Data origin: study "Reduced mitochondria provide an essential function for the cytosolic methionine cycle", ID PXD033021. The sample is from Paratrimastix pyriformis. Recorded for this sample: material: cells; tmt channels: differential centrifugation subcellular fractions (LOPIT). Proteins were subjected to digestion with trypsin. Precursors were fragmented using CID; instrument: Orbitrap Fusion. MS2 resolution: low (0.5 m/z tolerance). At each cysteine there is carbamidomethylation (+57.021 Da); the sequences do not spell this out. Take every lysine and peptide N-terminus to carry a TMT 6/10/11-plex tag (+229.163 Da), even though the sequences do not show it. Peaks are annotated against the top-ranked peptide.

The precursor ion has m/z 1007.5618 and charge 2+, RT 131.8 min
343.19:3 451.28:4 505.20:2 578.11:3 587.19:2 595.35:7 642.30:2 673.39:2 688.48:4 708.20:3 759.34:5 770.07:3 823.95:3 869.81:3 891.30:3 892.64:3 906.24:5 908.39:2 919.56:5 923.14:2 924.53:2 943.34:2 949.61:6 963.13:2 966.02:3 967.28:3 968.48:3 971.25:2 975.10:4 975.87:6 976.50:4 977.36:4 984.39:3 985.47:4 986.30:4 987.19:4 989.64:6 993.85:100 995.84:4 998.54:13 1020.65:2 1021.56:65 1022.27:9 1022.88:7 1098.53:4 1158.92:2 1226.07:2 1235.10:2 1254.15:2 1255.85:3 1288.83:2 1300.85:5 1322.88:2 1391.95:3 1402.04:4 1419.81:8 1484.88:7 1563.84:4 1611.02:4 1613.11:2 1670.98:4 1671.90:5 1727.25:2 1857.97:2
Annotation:
587.19 → b4+
595.35 → y5+
688.48 → b5+
759.34 → b6+
993.85 → y9+
998.54 → parent-H2O++
1021.56 → b8+
1255.85 → y11+
1419.81 → b12+
1484.88 → y14+
Candidate: ATQGTAFDPSTLPPLLR - firm
Modifications: only the fixed ones
Chemical formula: C88[13C]4H149N22[15N]O27
Monoisotopic mass: 2013.1098 Da
Mass error: -0.4 ppm
Measured neutral mass: 2013.109 Da